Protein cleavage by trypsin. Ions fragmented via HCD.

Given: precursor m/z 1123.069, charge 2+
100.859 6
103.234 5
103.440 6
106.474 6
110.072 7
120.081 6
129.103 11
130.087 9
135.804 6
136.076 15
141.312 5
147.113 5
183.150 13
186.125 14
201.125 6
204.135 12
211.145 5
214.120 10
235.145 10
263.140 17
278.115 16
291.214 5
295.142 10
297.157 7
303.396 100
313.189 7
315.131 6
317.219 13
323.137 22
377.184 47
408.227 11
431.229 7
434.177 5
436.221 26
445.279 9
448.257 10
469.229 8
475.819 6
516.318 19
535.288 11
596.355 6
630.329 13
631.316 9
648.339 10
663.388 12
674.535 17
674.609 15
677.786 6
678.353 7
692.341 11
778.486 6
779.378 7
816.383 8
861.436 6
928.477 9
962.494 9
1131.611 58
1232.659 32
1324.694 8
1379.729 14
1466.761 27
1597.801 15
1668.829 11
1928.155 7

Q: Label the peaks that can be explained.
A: y1 +K (147.11), y2 +G (204.14), y3 +L (317.22), y4 +Q (445.28), y5 +A (516.32), y6 +F (663.39), y10 (1131.61), y11 +T (1232.66), y12 +F (1379.73), y13 +S (1466.76), y14 +M (1597.80), y15 +A (1668.83), b2 +VY (263.14), b3 +N (377.18), b6 +VTA (648.34), b7 +M (779.38), y1-H2O (129.10), y1-NH3 (130.09), y2-H2O (186.13), b6-H2O (630.33), b6-NH3 (631.32), a2 (235.15), internal VT (201.13), internal NV (214.12), internal YN (278.12), internal AQL (313.19), internal PEEL (469.23), immonium F (120.08), immonium Y (136.08)

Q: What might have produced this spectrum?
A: VYNVTAMSFTPEELFAQLGK
Confidence in the match: confident, 99%